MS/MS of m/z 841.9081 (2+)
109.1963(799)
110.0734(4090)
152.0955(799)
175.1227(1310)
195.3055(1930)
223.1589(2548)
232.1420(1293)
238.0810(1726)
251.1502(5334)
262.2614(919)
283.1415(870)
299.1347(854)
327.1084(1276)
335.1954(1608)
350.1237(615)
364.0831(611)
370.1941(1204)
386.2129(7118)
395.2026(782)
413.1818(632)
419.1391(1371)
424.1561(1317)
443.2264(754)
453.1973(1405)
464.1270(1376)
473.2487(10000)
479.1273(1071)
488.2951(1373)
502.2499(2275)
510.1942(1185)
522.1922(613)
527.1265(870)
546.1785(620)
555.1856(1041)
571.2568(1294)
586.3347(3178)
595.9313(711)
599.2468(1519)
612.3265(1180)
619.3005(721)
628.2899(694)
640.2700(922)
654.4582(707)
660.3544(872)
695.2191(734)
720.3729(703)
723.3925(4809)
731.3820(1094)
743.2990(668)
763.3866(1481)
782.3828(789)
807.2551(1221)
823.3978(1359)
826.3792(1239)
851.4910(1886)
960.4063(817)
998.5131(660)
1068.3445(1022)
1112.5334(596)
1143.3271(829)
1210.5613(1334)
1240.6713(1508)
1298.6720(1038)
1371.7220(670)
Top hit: NPSSGQNFQHLSPNR
Certainty: 0.99
PTMs: none; Chemical formula: C70H107N25O24; Precursor mass error: +5.7 ppm; Bonds covered: 7 of 14; Species: Homo sapiens; Neutral mass: 1681.802 Da; Peptide ends: one end was not made by the enzyme; Residues the ladder does not order: N1-S3, S4-Q6, F8-Q9, P13-R15
Interpreted peaks: 473.2487: y(4); 386.2129: y(3); 723.3925: y(6); 110.0734: imm H; 586.3347: y(5); 1210.5613: b(11); 571.2568: b(6); 299.1347: b(3); 960.4063: b(9); 998.5131: y(8)

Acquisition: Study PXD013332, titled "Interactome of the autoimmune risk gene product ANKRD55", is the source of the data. Species sampled: Homo sapiens. Recorded for this sample: strain: HEK293; material: cells; genotype: overexpression of FLAG-ANKRD55 isoform 001; extract: total protein extract, FLAG immunoprecipitate; method: nanoLC-MS/MS, LTQ Orbitrap XL, DDA CID. Proteins were proteolysed with trypsin. Note that fragmentation was by CID.